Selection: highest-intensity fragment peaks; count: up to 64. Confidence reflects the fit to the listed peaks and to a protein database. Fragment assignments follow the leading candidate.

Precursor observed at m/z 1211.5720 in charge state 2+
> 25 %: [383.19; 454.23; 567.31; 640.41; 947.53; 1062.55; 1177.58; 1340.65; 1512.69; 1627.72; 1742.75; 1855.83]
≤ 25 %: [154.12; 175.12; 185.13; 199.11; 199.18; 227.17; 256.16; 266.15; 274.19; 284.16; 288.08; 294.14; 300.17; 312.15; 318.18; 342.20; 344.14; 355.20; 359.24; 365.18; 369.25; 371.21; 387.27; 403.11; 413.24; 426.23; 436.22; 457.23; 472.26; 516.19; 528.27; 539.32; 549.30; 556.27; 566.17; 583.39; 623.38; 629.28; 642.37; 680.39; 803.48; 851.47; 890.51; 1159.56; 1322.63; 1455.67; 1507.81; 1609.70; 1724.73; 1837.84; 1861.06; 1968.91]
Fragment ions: 175.12 y1 | 274.19 y2 | 387.27 y3 | 583.39 y5 | 640.41 y6 | 803.48 y7 | 890.51 y8 | 947.53 y9 | 1062.55 y10 | 1177.58 y11 | 1340.65 y12 | 1455.67 y13 | 1512.69 y14 | 1627.72 y15 | 1742.75 y16 | 1855.83 y17 | 1968.91 y18 | 312.15 b3 | 383.19 b4 | 454.23 b5 | 567.31 b6 | 680.39 b7 | 623.38 y6-NH3 | 1322.63 y12-H2O | 1609.70 y15-H2O | 1724.73 y16-H2O | 294.14 b3-H2O | 365.18 b4-H2O | 436.22 b5-H2O | 549.30 b6-H2O | 284.16 a3 | 355.20 a4 | 426.23 a5 | 539.32 a6 | 185.13 int IA | 199.18 int LL-CO | 227.17 int LL | 256.16 int IAA | 288.08 int DDG | 342.20 int LLD | 344.14 int LDD | 369.25 int IAAL | 403.11 int DDGD | 413.24 int ALLD | 457.23 int LLDD
Suggested sequence: [-17.0265]-QSIAALLDDGDYDDGSYGPVLVR
Estimated confidence: very high, 99%
Lower-ranked matches: none close
Modifications: cyclisation to pyroglutamate on the N-terminus; Calculated monoisotopic mass: 2421.1336 Da; Precursor mass error: -1.7 ppm; Explained intensity: 92%; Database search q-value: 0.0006; From protein: Cytochrome c peroxidase, mitochondrial (CHLRE_09g401886v5, A0A2K3DF40); Protein positions: 115-137

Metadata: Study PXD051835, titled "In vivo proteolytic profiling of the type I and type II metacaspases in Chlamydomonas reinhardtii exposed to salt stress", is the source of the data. The sample derives from Chlamydomonas reinhardtii. Cleaved with trypsin. Instrument: Q Exactive HF.